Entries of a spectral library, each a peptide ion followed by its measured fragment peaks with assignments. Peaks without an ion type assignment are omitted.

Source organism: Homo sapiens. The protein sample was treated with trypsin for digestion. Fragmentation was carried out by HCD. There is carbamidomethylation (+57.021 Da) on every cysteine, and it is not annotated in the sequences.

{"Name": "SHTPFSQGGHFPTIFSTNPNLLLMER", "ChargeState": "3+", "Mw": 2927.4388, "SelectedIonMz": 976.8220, "MZ": [1745.921, 1434.741, 1302.164, 1287.669, 1200.638, 1183.530, 1165.515, 1099.594, 1036.458, 985.550, 682.311, 661.374, 583.260, 548.286, 518.731, 509.728, 435.202, 326.145, 308.134, 239.113, 225.098, 199.108, 197.103, 175.119, 120.081, 110.071], "int": [167, 177, 165, 174, 113, 85, 66, 133, 67, 434, 69, 69, 57, 85, 87, 109, 77, 620, 74, 63, 999, 62, 70, 110, 181, 132], "annotation": ["y15", "y12", "y23²⁺", "y11", "y10", "b11", "b11-H2O", "y9", "b10", "y8", "b13-H2O²⁺", "y5", "b11-H2O²⁺", "y4", "b10²⁺", "b10-H2O²⁺", "y3", "b3", "b3-H2O", "internal HT", "b2", "internal TP", "a2", "y1", "immonium F", "immonium H"]}
P(correct): 99%

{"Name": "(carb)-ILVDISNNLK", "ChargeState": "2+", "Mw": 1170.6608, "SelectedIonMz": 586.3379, "MZ": [902.494, 803.426, 688.398, 575.314, 558.290, 488.283, 471.256, 429.210, 374.240, 357.213, 328.187, 316.126, 270.181, 260.197, 229.118, 228.134, 202.082, 201.124, 157.097, 147.113, 130.086, 129.102], "int": [301, 584, 214, 349, 75, 98, 64, 104, 89, 71, 149, 111, 696, 159, 84, 74, 100, 330, 680, 111, 87, 999], "annotation": ["y8", "y7", "y6", "y5", "y5-NH3", "y4", "y4-NH3", "internal ISNN", "y3", "y3-NH3", "internal LVD", "internal SNN", "b2", "y2", "internal DI", "internal NL", "internal SN", "internal IS", "b1", "y1", "y1-NH3", "a1"]}
P(correct): 99%